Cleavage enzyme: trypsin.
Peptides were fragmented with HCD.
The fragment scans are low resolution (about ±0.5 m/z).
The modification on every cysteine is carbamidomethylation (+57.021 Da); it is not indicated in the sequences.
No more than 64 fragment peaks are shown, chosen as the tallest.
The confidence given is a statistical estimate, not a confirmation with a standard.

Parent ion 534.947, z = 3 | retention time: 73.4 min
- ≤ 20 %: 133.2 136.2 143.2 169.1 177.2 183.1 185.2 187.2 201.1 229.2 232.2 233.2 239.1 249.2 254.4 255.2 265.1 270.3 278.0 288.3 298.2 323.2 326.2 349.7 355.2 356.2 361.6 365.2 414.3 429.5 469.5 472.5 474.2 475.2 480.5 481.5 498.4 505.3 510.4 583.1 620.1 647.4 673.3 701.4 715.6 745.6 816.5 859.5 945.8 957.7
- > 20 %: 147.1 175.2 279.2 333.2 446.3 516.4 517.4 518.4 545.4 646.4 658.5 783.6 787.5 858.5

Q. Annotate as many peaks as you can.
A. [(646.4, "y6"), (517.4, "y5"), (858.5, "b7"), (333.2, "y3"), (787.5, "b6"), (545.4, "b4"), (446.3, "y4"), (658.5, "b5"), (518.4, "y5 iso1"), (175.2, "y1"), (745.6, "y7"), (859.5, "b7 iso1"), (143.2, "b2^2"), (647.4, "y6 iso1"), (414.3, "b3"), (816.5, "y8")]

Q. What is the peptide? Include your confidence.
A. {"RQEMIEAVEALGTR": "99%"}

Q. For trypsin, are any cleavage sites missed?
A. Yes; the enzyme missed 1, after R1.

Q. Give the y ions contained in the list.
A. y1, y3, y4, y5, y6, y7 and y8.

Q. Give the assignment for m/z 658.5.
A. At m/z 658.5: b5, corresponding to the first 5 residues (RQEMI), charge 1+.

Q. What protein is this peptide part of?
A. PASTA domain-containing protein (DR_0350, Q9RXG3), residues 126 to 139.